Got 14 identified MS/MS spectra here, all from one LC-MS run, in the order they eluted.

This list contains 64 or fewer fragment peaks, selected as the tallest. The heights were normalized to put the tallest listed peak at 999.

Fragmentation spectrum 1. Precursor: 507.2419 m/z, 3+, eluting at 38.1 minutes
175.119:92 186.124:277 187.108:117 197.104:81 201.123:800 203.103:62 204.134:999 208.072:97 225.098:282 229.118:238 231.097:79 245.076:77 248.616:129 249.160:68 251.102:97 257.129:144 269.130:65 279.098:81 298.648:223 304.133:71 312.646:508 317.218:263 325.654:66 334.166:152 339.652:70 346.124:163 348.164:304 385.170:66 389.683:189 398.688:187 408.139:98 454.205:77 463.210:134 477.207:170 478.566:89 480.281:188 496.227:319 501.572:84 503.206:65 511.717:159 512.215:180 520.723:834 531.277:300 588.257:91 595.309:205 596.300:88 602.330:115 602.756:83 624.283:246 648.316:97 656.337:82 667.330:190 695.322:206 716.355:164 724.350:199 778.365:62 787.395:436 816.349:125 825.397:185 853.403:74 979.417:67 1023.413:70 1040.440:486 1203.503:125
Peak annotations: 204.134 is y2, 317.218 is y3, 480.281 is y4, 595.309 is y5, 724.350 is y6, 825.397 is y7, 648.316 is y11²⁺, 225.098 is b2, 496.227 is b4, 248.616 is b4²⁺, 624.283 is b5, 312.646 is b5²⁺, 695.322 is b6, 348.164 is b6²⁺, 398.688 is b7²⁺, 463.210 is b8²⁺, 1040.440 is b9, 520.723 is b9²⁺, 1203.503 is b10, 186.124 is y2-H2O, 187.108 is y2-NH3, 304.133 is b5-NH3²⁺, 339.652 is b6-NH3²⁺, 778.365 is b7-H2O, 389.683 is b7-H2O²⁺, 454.205 is b8-H2O²⁺, 1023.413 is b9-NH3, 511.717 is b9-H2O²⁺, 197.104 is a2, 667.330 is a6, 501.572 is precursor-NH3³⁺, 203.103 is TE-CO internal, 231.097 is TE internal, 245.076 is ED internal, 251.102 is DY-CO internal, 279.098 is DY internal, 346.124 is TED internal, 408.139 is EDY internal, 512.215 is b9-H2O²⁺+i
Interpretation: SHRDQATEDYIGK
ID confidence: 0.99

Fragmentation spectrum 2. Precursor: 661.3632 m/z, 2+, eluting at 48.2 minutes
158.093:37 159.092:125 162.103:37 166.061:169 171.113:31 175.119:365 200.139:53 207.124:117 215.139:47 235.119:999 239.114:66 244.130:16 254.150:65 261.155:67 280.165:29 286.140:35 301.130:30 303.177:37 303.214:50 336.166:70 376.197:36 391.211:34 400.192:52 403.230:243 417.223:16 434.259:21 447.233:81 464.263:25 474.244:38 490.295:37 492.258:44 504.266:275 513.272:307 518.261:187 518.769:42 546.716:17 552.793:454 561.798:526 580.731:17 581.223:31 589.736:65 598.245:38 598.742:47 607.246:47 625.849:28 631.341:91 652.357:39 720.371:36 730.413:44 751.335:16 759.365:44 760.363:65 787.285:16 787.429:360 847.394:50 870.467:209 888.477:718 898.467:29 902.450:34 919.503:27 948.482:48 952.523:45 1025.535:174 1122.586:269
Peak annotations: 175.119 is y1, 403.230 is y3, 518.261 is y4, 631.341 is y5, 730.413 is y6, 787.429 is y7, 888.477 is y8, 1025.535 is y9, 513.272 is y9²⁺, 1122.586 is y10, 561.798 is y10²⁺, 625.849 is y11²⁺, 200.139 is b2, 919.503 is b9, 158.093 is y1-NH3, 870.467 is y8-H2O, 504.266 is y9-H2O²⁺, 552.793 is y10-H2O²⁺, 280.165 is b3-NH3, 417.223 is b4-NH3, 652.357 is precursor-H2O²⁺, 207.124 is PH-CO internal, 235.119 is PH internal, 239.114 is HT internal, 336.166 is PHT internal, 464.263 is KPHT internal, 492.258 is PHTGV internal
Interpretation: AKPHTGVIDLDR
ID confidence: 0.99

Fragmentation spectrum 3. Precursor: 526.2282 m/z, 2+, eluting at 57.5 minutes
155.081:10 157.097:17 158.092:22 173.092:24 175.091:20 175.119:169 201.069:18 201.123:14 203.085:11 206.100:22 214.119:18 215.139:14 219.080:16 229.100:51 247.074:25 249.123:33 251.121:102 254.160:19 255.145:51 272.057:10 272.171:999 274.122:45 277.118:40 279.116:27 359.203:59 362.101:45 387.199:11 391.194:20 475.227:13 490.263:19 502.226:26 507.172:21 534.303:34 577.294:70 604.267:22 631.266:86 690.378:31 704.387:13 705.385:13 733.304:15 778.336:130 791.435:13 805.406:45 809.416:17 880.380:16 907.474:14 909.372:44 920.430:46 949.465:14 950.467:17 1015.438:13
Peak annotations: 175.119 is y1, 272.171 is y2, 387.199 is y3, 502.226 is y4, 631.266 is y5, 778.336 is y6, 909.372 is y7, 274.122 is b3, 158.092 is y1-NH3, 254.160 is y2-H2O, 255.145 is y2-NH3, 175.091 is AM-CO internal, 203.085 is AM internal, 249.123 is FE-CO internal, 251.121 is MF-CO internal, 277.118 is FE internal, 279.116 is MF internal, 507.172 is FEDD internal
Interpretation: AAMFEDDPR
ID confidence: 0.99
Likely interfering peptide: MDDLSVTDR (2+), giving 247.074 is b2, 362.101 is b3, 391.194 is y3, 490.263 is y4, 577.294 is y5, 690.378 is y6, 805.406 is y7, 920.430 is y8

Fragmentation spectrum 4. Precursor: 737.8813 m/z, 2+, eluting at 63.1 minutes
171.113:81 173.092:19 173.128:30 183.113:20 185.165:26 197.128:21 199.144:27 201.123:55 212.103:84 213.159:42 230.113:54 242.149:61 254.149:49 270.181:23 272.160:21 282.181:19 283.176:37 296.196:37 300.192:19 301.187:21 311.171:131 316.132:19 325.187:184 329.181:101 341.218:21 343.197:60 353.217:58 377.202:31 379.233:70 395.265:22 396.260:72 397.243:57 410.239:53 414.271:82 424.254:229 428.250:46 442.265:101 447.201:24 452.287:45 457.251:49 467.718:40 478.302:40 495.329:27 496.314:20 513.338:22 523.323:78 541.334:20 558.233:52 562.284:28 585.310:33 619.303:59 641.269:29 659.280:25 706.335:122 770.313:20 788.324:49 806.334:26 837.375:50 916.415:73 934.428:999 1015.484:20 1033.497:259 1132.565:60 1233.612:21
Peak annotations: 377.202 is y3, 562.284 is y5, 619.303 is y6, 706.335 is y7, 837.375 is y8, 934.428 is y9, 467.718 is y9²⁺, 1033.497 is y10, 1132.565 is y11, 1233.612 is y12, 171.113 is b2, 242.149 is b3, 343.197 is b4, 442.265 is b5, 541.334 is b6, 916.415 is y9-H2O, 1015.484 is y10-H2O, 325.187 is b4-H2O, 424.254 is b5-H2O, 523.323 is b6-H2O, 414.271 is a5, 513.338 is a6, 173.092 is AT internal, 173.128 is TV-CO internal, 183.113 is TV-H2O internal, 197.128 is VP internal, 199.144 is VV internal, 201.123 is TV internal, 212.103 is QT-H2O internal, 230.113 is QT internal, 254.149 is ATV-H2O internal, 272.160 is ATV internal, 282.181 is TVV-H2O internal, 296.196 is VVP internal, 300.192 is TVV internal, 316.132 is PMS internal, 329.181 is GATV internal, 397.243 is TVVP internal, 558.233 is PMSGGQ internal
Interpretation: LGATVVPMSGGQTEK
ID confidence: 0.99

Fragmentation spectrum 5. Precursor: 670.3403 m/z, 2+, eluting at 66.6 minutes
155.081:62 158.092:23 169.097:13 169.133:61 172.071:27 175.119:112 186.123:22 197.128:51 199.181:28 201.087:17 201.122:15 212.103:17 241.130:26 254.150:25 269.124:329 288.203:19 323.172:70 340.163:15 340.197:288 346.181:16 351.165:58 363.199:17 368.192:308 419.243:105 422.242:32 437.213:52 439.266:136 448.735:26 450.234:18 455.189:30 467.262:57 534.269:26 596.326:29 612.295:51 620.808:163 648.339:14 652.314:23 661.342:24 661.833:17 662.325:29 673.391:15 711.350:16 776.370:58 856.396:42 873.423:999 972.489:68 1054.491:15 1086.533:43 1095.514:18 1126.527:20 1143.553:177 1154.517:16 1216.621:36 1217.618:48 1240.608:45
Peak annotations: 175.119 is y1, 288.203 is y2, 419.243 is y3, 534.269 is y4, 662.325 is y5, 776.370 is y6, 873.423 is y7, 437.213 is y7²⁺, 972.489 is y8, 1086.533 is y9, 1143.553 is y10, 1240.608 is y11, 620.808 is y11²⁺, 197.128 is b2, 254.150 is b3, 368.192 is b4, 467.262 is b5, 158.092 is y1-NH3, 856.396 is y7-NH3, 1126.527 is y10-NH3, 612.295 is y11-NH3²⁺, 351.165 is b4-NH3, 450.234 is b5-NH3, 169.133 is a2, 340.197 is a4, 439.266 is a5, 661.342 is precursor-H2O²⁺, 661.833 is precursor-NH3²⁺, 155.081 is PG internal, 172.071 is GN internal, 212.103 is PN internal, 269.124 is PGN internal, 340.163 is PNQ internal, 455.189 is PNQD internal
Interpretation: VPGNVPNQDMLR
ID confidence: 0.99

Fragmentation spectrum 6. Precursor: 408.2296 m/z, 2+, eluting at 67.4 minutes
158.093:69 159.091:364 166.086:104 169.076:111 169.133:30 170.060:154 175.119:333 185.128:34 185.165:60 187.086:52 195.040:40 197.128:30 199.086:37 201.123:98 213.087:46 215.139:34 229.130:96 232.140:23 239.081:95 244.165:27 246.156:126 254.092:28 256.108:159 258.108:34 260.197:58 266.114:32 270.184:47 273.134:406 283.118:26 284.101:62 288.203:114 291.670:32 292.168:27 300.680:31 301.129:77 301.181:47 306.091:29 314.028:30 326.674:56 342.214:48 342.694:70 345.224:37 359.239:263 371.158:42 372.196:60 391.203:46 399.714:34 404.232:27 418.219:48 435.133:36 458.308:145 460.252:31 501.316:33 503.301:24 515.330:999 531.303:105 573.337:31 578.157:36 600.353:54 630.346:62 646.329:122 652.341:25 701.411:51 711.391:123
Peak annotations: 175.119 is y1, 246.156 is y2, 359.239 is y3, 458.308 is y4, 515.330 is y5, 701.411 is y6, 301.129 is b2, 158.093 is y1-NH3, 229.130 is y2-NH3, 342.214 is y3-NH3, 342.694 is y6-NH3²⁺, 283.118 is b2-H2O, 284.101 is b2-NH3, 273.134 is a2, 399.714 is precursor-NH3²⁺, 185.128 is IA internal, 159.091 is imm(W)
Interpretation: NWGVIAR
ID confidence: 0.99

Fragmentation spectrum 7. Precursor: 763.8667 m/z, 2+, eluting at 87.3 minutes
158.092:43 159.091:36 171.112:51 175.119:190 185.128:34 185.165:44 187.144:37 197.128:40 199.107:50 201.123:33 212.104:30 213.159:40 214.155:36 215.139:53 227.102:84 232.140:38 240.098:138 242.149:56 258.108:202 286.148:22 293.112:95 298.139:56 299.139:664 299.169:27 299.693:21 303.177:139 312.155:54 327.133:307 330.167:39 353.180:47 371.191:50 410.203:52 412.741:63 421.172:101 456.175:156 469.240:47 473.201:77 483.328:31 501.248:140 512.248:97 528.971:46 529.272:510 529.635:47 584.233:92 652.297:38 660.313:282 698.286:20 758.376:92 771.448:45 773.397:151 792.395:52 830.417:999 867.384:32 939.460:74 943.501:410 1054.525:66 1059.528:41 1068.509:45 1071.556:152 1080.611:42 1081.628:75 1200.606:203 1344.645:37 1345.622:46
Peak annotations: 175.119 is y1, 232.140 is y2, 303.177 is y3, 529.272 is y5, 660.313 is y6, 773.397 is y7, 830.417 is y8, 943.501 is y9, 1071.556 is y10, 1200.606 is y11, 327.133 is b2, 456.175 is b3, 584.233 is b4, 158.092 is y1-NH3, 286.148 is y3-NH3, 512.248 is y5-NH3, 1054.525 is y10-NH3, 299.139 is a2, 171.112 is IG internal, 199.107 is PE-CO internal, 214.155 is QI-CO internal, 227.102 is PE internal, 240.098 is EQ-H2O internal, 242.149 is QI internal, 258.108 is EQ internal, 293.112 is YE internal, 298.139 is PEA internal, 299.169 is QIG internal, 353.180 is EQI-H2O internal, 371.191 is EQI internal, 421.172 is YEQ internal
Interpretation: YYEQIGLMPEAGR
ID confidence: 0.99

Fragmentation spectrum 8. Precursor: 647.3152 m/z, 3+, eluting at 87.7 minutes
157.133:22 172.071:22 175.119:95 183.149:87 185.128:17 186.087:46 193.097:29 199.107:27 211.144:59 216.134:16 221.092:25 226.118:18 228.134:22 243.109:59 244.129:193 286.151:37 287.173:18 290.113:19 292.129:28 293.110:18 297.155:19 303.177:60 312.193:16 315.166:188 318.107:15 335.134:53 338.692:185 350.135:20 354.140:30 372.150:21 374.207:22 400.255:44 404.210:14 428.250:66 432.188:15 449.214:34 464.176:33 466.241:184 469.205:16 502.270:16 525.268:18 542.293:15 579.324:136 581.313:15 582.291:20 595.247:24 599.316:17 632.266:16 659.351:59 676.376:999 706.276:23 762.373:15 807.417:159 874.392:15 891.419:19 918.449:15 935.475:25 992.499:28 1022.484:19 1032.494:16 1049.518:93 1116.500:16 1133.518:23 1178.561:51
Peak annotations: 175.119 is y1, 303.177 is y2, 466.241 is y3, 579.324 is y4, 676.376 is y5, 338.692 is y5²⁺, 807.417 is y6, 404.210 is y6²⁺, 935.475 is y7, 992.499 is y8, 1049.518 is y9, 525.268 is y9²⁺, 1178.561 is y10, 244.129 is b3, 315.166 is b4, 428.250 is b5, 542.293 is b6, 599.316 is b7, 762.373 is b8, 891.419 is b9, 1133.518 is b12, 286.151 is y2-NH3, 449.214 is y3-NH3, 659.351 is y5-NH3, 918.449 is y7-NH3, 1032.494 is y9-NH3, 226.118 is b3-H2O, 297.155 is b4-H2O, 582.291 is b7-NH3, 874.392 is b9-NH3, 1116.500 is b12-NH3, 216.134 is a3, 287.173 is a4, 400.255 is a5, 157.133 is AI-CO internal, 172.071 is NG internal, 183.149 is PL-CO internal, 185.128 is AI internal, 186.087 is GQ internal, 193.097 is GY-CO internal, 211.144 is PL internal, 221.092 is GY internal, 228.134 is IN internal, 243.109 is GGQ internal, 292.129 is YQ internal, 335.134 is NGY internal, 350.135 is GYE internal, 372.150 is EGGQ internal, 374.207 is PLY internal, 464.176 is NGYE internal
Interpretation: SGVAINGYEGGQMPLYQR
ID confidence: 0.99

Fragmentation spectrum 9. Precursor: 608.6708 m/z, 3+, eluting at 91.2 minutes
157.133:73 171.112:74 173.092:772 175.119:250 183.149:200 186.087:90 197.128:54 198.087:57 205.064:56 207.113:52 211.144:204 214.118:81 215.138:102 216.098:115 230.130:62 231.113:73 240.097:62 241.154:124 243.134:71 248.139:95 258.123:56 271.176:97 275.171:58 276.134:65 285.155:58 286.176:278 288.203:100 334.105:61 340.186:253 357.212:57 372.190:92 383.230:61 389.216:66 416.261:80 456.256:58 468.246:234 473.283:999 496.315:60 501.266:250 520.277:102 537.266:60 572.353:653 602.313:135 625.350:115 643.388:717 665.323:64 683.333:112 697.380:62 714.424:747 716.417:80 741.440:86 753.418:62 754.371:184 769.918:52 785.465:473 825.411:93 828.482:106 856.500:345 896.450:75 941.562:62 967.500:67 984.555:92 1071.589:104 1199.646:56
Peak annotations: 175.119 is y1, 288.203 is y2, 416.261 is y3, 473.283 is y4, 572.353 is y5, 643.388 is y6, 714.424 is y7, 785.465 is y8, 856.500 is y9, 984.555 is y10, 1071.589 is y11, 1199.646 is y12, 769.918 is y15²⁺, 173.092 is b2, 286.176 is b3, 383.230 is b4, 496.315 is b5, 625.350 is b6, 753.418 is b7, 271.176 is y2-NH3, 456.256 is y4-NH3, 171.112 is AV internal, 183.149 is LP-CO internal, 186.087 is GQ internal, 198.087 is QS-H2O internal, 211.144 is LP internal, 214.118 is AAA internal, 215.138 is LE-CO internal, 216.098 is QS internal, 243.134 is LE internal, 285.155 is VGQ internal, 340.186 is PLE internal, 468.246 is PLEQ internal, 683.333 is PLEQSQ internal
Interpretation: TALPLEQSQAAAAVGQIR
ID confidence: 0.99
Likely interfering peptide: QFILLTPEQK (2+), giving 275.171 is y2, 276.134 is b2, 389.216 is b3, 501.266 is y4, 602.313 is y5, 828.482 is y7, 941.562 is y8

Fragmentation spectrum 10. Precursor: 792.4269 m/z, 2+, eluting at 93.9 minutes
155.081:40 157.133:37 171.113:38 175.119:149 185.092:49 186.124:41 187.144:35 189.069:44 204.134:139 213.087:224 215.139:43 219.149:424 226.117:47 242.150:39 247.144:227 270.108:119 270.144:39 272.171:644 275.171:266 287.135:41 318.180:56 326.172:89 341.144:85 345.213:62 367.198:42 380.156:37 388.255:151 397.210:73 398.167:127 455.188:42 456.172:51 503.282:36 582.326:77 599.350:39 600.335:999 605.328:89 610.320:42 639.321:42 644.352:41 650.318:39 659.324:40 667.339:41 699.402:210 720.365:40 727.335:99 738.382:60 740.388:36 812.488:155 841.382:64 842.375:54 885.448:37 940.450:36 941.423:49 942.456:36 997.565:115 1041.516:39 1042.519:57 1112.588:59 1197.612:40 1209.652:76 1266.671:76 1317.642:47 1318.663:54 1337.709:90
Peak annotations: 204.134 is y2, 275.171 is y3, 388.255 is y4, 503.282 is y5, 600.335 is y6, 699.402 is y7, 812.488 is y8, 997.565 is y10, 1112.588 is y11, 1209.652 is y12, 605.328 is y12²⁺, 1266.671 is y13, 1337.709 is y14, 247.144 is b2, 318.180 is b3, 885.448 is b9, 186.124 is y2-H2O, 582.326 is y6-H2O, 219.149 is a2, 155.081 is GP internal, 171.113 is VA internal, 185.092 is PD-CO internal, 213.087 is PD internal, 226.117 is AGP internal, 242.150 is QL internal, 270.108 is GPD internal, 326.172 is PDI internal, 341.144 is AGPD internal, 397.210 is PDIA internal, 398.167 is PDGQ internal, 610.320 is PDGQLV internal
Interpretation: FVAGPDGQLVPDIAGK
ID confidence: 0.99

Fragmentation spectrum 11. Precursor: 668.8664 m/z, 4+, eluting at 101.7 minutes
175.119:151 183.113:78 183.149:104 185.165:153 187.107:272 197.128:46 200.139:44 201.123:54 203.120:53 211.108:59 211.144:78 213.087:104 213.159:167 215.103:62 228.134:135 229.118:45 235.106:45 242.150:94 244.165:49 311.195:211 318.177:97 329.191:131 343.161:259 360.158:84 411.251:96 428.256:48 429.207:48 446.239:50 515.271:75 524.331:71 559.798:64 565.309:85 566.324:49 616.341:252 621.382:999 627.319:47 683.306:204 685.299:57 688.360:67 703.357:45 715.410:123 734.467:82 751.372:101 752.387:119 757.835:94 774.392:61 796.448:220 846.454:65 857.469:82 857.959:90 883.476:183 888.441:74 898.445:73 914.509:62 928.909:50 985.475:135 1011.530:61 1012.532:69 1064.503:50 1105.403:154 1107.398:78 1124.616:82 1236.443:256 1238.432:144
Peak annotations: 318.177 is y4, 446.239 is y5, 616.341 is y7, 715.410 is y8, 846.454 is y9, 1124.616 is b11, 752.387 is b15²⁺, 857.469 is b17²⁺, 187.107 is y2-NH3, 429.207 is y5-NH3, 751.372 is b8-NH3
Interpretation: GAEDPGKLKIDNPPAPILMVGLQGGGK
ID confidence: 0.90

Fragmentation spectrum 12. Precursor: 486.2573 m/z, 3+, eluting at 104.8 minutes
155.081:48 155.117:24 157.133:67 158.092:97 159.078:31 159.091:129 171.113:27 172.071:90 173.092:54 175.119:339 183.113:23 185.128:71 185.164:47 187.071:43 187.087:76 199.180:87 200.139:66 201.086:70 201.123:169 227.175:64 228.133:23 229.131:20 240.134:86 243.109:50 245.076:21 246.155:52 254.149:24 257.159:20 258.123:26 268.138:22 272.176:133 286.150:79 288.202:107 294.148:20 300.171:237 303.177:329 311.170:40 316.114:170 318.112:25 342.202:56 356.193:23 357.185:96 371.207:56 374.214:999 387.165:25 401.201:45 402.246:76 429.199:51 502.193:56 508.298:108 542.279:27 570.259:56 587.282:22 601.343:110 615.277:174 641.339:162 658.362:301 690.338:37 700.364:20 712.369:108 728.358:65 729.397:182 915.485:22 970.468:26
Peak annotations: 175.119 is y1, 246.155 is y2, 303.177 is y3, 374.214 is y4, 601.343 is y6, 658.362 is y7, 729.397 is y8, 300.171 is b2, 371.207 is b3, 615.277 is b5, 728.358 is b6, 970.468 is b9, 158.092 is y1-NH3, 229.131 is y2-NH3, 286.150 is y3-NH3, 357.185 is y4-NH3, 641.339 is y7-NH3, 712.369 is y8-NH3, 272.176 is a2, 587.282 is a5, 700.364 is a6, 157.133 is IA-CO internal, 172.071 is GN internal, 173.092 is AE-CO internal, 185.128 is IA internal, 200.139 is NI-CO internal, 201.086 is AE internal, 228.133 is NI internal, 243.109 is AGN internal, 245.076 is ED internal, 258.123 is WA internal, 316.114 is AED internal, 356.193 is IAGN internal, 387.165 is WAE internal, 429.199 is AEDI internal, 502.193 is WAED internal, 159.091 is imm(W)
Interpretation: LWAEDIAGNIAGAR
ID confidence: 0.99

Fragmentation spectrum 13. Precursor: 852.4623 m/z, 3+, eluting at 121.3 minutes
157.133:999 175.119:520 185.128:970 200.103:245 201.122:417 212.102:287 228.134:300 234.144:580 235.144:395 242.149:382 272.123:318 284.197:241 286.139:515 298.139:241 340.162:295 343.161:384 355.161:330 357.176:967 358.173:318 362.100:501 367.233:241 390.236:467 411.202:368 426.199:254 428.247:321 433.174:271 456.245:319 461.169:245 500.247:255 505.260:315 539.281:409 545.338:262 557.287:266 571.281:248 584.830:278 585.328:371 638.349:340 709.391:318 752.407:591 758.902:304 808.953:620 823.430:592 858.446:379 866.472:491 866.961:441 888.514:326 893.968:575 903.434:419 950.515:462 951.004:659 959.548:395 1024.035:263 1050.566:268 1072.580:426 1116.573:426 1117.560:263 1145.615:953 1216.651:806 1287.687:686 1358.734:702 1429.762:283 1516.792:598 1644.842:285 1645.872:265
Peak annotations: 234.144 is y2, 390.236 is y4, 505.260 is y5, 888.514 is y9, 959.548 is y10, 1145.615 is y12, 1216.651 is y13, 1287.687 is y14, 1358.734 is y15, 1429.762 is y16, 1516.792 is y17, 758.902 is y17²⁺, 1644.842 is y19, 858.446 is y20²⁺, 893.968 is y21²⁺, 950.515 is y22²⁺, 1050.566 is y24²⁺, 185.128 is b2, 242.149 is b3, 357.176 is b4, 456.245 is b5, 557.287 is b6, 539.281 is b6-H2O, 638.349 is b7-H2O, 157.133 is a2, 428.247 is a5, 200.103 is AAG internal, 201.122 is VT internal, 272.123 is GDV internal, 284.197 is VLA internal, 286.139 is LGD internal, 343.161 is EAAA internal
Interpretation: ALGDVTVLAAGASAAAAGEAAAKIDGVSK
ID confidence: 0.99

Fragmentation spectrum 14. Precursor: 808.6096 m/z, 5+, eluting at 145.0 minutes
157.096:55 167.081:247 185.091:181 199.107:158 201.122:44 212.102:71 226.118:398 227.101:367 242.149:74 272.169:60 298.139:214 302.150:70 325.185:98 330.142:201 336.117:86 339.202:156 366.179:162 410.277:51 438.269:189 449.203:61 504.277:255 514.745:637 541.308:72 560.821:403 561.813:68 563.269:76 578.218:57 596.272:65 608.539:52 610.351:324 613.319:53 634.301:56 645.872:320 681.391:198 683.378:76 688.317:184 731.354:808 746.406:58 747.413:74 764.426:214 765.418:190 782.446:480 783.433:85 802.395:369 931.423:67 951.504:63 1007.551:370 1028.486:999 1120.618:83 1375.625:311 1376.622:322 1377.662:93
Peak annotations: 563.269 is y5, 634.301 is y6, 731.354 is y7, 366.179 is y7²⁺, 802.395 is y8, 931.423 is y9, 1028.486 is y10, 514.745 is y10²⁺, 596.272 is y11²⁺, 1375.625 is y13, 688.317 is y13²⁺, 325.185 is b3, 438.269 is b4, 683.378 is b7, 782.446 is b8, 1007.551 is b10, 1120.618 is b11, 764.426 is b8-H2O, 765.418 is b8-NH3, 410.277 is a4, 157.096 is PS-CO internal, 167.081 is PS-H2O internal, 185.091 is PS internal, 199.107 is PE-CO internal, 201.122 is IS internal, 212.102 is PN internal, 226.118 is PQ internal, 227.101 is PE internal, 242.149 is QL internal, 298.139 is PEA internal, 336.117 is GYD internal, 339.202 is PQL internal, 449.203 is GYDI internal, 1376.622 is y13+i
Interpretation: LPNISASVPQLVAAIEELQNQGYDIPSYPEAPATDAEK
ID confidence: 0.90

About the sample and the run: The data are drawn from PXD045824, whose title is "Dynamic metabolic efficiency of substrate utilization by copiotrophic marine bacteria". Species listed for the study: Alteromonas macleodii and Ruegeria pomeroyi DSS-3. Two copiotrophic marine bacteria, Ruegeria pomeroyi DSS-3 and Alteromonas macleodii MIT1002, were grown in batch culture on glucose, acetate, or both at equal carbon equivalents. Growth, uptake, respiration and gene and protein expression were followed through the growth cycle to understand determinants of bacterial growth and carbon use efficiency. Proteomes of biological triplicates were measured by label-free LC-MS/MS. Experimental condition: strain: DSS-3; material: cells; medium: acetate. The proteins were cleaved with trypsin. Measured on Orbitrap Fusion.